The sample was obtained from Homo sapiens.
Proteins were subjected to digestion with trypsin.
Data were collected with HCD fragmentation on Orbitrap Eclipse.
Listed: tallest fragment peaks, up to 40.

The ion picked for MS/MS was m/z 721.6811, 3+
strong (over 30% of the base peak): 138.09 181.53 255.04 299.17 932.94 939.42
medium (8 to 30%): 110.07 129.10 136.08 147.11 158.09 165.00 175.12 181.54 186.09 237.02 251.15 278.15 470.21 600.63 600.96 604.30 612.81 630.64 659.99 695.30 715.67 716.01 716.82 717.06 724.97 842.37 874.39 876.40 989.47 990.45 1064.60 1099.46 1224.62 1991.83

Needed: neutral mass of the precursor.
2162.021 Da; that is (m/z − 1.00728) times 3.

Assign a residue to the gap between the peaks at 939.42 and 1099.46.
A difference of 160.04 is observed; it matches cysteine (C) with carbamidomethylation, residue mass 160.03.

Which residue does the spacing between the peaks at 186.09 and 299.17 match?
gap=113.08; residue=leucine or isoleucine (L/I); residue mass=113.08

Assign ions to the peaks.
147.11 y_1+ +K
278.15 y_2+ +M
695.30 y_6+
842.37 y_7+ +F
939.42 y_8+ +P
470.21 y_8++
1099.46 y_9+ +C(+57.02)
876.40 y_15++
932.94 y_16++ +I
989.47 y_17++ +L
659.99 y_17+++
186.09 b_2+ +NA
299.17 b_3+ +L
1224.62 b_11+
612.81 b_11++
129.10 y_1-H2O+
604.30 b_11-NH3++
158.09 a_2+
715.67 precursor-H2O+++
716.01 precursor-NH3+++
251.15 int(IH)
110.07 imm. H

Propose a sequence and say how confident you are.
{"NALIHKSSVNC(+57.02)PFSSQDMK": "confident, 99%"}